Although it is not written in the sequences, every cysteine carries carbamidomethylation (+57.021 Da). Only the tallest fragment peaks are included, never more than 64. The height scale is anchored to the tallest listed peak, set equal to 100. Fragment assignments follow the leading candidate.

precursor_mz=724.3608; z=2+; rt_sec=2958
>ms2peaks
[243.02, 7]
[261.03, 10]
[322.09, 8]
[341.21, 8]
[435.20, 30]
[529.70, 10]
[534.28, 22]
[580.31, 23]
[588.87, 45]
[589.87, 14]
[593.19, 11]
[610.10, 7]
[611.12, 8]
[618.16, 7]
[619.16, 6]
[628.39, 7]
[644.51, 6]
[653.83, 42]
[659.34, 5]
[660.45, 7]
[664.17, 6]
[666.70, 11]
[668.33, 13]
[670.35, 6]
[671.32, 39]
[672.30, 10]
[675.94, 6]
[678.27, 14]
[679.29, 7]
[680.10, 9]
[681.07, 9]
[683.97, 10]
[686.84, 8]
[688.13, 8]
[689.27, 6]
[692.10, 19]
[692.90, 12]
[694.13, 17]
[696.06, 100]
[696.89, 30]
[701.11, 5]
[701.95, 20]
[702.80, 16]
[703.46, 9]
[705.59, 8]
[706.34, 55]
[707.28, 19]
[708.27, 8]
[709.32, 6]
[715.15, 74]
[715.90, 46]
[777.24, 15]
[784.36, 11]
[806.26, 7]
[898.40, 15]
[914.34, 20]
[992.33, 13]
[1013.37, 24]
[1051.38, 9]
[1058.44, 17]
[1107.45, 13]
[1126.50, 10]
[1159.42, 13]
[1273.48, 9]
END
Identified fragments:
322.09 → y2 +FR
435.20 → y3 +L
534.28 → y4 +V
671.32 → y5 +H
784.36 → y6 +L
898.40 → y7 +N
1058.44 → y8 +C
529.70 → y8²⁺
1159.42 → y9 +T
580.31 → y9²⁺
653.83 → y10²⁺ +F
664.17 → b5
777.24 → b6 +L
914.34 → b7 +H
1013.37 → b8 +V
1126.50 → b9 +L
1273.48 → b10 +F
261.03 → a2
715.15 → p-H2O²⁺
672.30 → y5 13C
Candidate peptides:
- [Delta:H(2)C(2)]-DFTCNLHVLFR, 0.80

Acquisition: The sample: run type: standard; material: synthetic tryptic peptide pool. The instrument in this experiment was Orbitrap Fusion ETD; ions were fragmented by CID. Fragment tolerance: 0.5 m/z. Material: synthetic peptides.